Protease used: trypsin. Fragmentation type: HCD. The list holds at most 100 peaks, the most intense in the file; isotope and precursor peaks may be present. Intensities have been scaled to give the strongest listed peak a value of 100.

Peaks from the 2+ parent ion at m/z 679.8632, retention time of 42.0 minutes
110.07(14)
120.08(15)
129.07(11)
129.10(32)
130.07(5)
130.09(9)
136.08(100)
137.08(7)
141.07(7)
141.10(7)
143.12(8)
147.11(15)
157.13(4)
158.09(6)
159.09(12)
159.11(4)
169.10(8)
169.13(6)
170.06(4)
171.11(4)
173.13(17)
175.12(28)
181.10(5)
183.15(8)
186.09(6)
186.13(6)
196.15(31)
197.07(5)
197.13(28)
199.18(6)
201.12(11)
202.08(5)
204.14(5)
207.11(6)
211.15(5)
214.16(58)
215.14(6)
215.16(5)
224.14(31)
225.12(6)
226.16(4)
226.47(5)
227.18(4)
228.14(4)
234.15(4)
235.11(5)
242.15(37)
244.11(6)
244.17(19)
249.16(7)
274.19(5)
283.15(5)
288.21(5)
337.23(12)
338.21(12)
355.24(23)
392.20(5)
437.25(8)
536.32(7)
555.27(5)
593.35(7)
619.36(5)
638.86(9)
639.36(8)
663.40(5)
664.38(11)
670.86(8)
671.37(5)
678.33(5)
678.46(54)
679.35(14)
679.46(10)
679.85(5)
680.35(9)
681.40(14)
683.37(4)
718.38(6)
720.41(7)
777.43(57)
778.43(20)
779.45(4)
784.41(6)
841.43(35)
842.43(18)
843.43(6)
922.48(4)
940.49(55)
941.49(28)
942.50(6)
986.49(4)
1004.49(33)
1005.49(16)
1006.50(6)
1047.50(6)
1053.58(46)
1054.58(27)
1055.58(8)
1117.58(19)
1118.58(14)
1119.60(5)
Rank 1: QLLYGTM[+15.9949]VYVR
Conf.: 0.99
Molecular formula: C62H99N15O17S | Monoisotopic mass: 1357.7064 Da | Mass error: +4.0 ppm | Matched intensity: 59% | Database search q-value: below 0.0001 | Neutral mass: 1357.712 Da
Ions assigned:
m/z 136.08: immonium Y
m/z 137.08: immonium Y isotope
m/z 158.09: y1-NH3+
m/z 175.12: y1+
m/z 199.18: LL-CO internal
m/z 214.16: a2+
m/z 215.16: a2+ isotope
m/z 224.14: b2-H2O+
m/z 225.12: b2-NH3+
m/z 227.18: LL internal
m/z 242.15: b2+
m/z 274.19: y2+
m/z 337.23: b3-H2O+
m/z 338.21: b3-NH3+
m/z 355.24: b3+
m/z 437.25: y3+
m/z 536.32: y4+
m/z 619.36: y5-CH4SO+
m/z 670.86: parent-H2O++
m/z 683.37: y5+
m/z 720.41: y6-CH4SO+
m/z 777.43: y7-CH4SO+
m/z 778.43: y7-CH4SO+ isotope
m/z 784.41: y6+
m/z 841.43: y7+
m/z 842.43: y7+ isotope
m/z 843.43: y7+ 2nd isotope
m/z 922.48: b8+
m/z 940.49: y8-CH4SO+
m/z 941.49: y8-CH4SO+ isotope
m/z 942.50: y8-CH4SO+ 2nd isotope
m/z 986.49: y8-H2O+
m/z 1004.49: y8+
m/z 1005.49: y8+ isotope
m/z 1006.50: y8+ 2nd isotope
m/z 1053.58: y9-CH4SO+
m/z 1054.58: y9-CH4SO+ isotope
m/z 1055.58: y9-CH4SO+ 2nd isotope
m/z 1117.58: y9+
m/z 1118.58: y9+ isotope